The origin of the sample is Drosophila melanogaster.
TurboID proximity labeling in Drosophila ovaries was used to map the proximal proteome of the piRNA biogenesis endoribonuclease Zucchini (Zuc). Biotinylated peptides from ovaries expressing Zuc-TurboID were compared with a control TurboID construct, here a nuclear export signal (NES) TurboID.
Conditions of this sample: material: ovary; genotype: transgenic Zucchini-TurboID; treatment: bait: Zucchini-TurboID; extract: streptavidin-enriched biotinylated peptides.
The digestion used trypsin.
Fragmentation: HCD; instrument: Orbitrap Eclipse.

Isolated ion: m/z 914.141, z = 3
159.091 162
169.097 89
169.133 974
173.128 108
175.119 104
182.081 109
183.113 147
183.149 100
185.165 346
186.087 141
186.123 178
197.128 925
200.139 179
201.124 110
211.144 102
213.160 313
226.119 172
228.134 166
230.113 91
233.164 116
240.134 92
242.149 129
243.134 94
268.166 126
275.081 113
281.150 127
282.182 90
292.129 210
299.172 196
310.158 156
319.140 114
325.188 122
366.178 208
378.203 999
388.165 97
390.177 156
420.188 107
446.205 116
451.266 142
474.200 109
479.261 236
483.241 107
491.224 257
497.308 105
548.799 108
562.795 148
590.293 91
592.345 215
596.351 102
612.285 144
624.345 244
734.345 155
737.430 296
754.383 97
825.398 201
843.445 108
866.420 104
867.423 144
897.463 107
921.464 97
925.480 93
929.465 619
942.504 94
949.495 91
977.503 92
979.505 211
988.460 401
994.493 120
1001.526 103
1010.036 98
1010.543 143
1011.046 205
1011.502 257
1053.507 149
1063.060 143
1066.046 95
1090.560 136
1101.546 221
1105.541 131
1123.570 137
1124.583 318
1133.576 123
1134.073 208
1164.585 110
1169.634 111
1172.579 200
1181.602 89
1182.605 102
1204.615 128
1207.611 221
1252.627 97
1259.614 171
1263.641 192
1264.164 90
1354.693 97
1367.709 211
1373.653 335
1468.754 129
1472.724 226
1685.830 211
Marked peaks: y(1) +R 175.12; y(4) +GGH[Carbamidomethyl] 483.24; y(5) +E 612.29; y(7) +NV 825.40; y(8) +Y 988.46; y(9) +L 1101.55; y(10) +A 1172.58; y(11) +S 1259.61; y(12) +N 1373.65; y(13) +V 1472.72; y(16) +GGV 1685.83; y(18)²⁺ +VL 949.50; y(21)²⁺ +GVA 1063.06; b(3) +IGQ 299.17; b(4) +M[Oxidation] 446.21; b(9) 843.45; b(10) +V 942.50; b(13) +LGG 1169.63; b(8)-H2O 754.38; b(10)-NH3 925.48
Possible sequences: {"IGQM[Oxidation]GLGVAVLGGVVNSALYNVEGGH[Carbamidomethyl]R": 0.70, "something unlisted": 0.30}
Precursor neutral mass: 2739.401 Da